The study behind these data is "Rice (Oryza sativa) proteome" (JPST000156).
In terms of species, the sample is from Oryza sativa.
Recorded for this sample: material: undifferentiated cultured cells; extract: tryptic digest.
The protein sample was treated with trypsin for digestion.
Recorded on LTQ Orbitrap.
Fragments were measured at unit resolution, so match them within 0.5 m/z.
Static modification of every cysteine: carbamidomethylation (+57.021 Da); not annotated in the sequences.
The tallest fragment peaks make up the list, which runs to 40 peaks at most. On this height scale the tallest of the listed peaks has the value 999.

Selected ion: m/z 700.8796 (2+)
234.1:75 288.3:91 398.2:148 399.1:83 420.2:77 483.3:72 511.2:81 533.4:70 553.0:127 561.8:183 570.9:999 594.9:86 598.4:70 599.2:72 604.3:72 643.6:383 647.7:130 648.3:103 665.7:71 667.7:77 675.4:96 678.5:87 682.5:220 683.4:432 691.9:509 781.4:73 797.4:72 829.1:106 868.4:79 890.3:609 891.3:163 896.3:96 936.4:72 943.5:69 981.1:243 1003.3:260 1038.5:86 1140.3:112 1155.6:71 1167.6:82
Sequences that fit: {"FLHLSQAALGESK": "99%"}
Elemental formula: C63H101N17O19; Calculated mass: 1399.7460 Da; Mass error: -0.9 ppm; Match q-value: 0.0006; Neutral mass: 1399.745 Da; Stretches of unproven order: F1-L2, S12-K13
Annotated peaks:
y2 234.1
y4 420.2
y5 533.4
y6 604.3
y7 675.4
y9 890.3
y10 1003.3
y11 1140.3
y11^2 570.9
b3 398.2
b4 511.2
b5 598.4
b7 797.4
b8 868.4
b10 1038.5
b11 1167.6
y11-18^2 561.8
a4 483.3
p-18^2 691.9
y9 13C 891.3